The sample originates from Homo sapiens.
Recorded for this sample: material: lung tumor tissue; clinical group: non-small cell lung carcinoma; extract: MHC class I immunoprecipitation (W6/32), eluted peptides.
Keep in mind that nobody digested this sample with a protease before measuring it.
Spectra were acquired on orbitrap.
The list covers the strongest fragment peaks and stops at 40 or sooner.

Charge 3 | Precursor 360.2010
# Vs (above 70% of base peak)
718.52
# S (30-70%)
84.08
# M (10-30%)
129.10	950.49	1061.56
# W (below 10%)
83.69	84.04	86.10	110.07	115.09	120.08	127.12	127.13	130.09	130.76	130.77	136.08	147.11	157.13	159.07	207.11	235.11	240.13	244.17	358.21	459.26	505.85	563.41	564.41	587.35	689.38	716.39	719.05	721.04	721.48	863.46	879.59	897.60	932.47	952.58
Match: KSFEKTNPK - near certain, 99%
Mods: none
Elemental formula: C48H79N13O15
Calculated mass: 1077.5819 Da
Protein: FMR1-interacting protein NUFIP1 (NUFIP1, Q9UHK0)
Residues: 425-433
Precursor neutral mass: 1077.581 Da
Order not fixed by the main ion series: none
Fragment assignments: 147.11 (y1 +K), 244.17 (y2 +P), 358.21 (y3 +N), 459.26 (y4 +T), 587.35 (y5 +K), 716.39 (y6 +E), 863.46 (y7 +F), 950.49 (y8 +S), 129.10 (y1-H2O), 130.09 (y1-NH3), 84.04 (immonium E-H2O), 84.08 (immonium K-NH3), 120.08 (immonium F)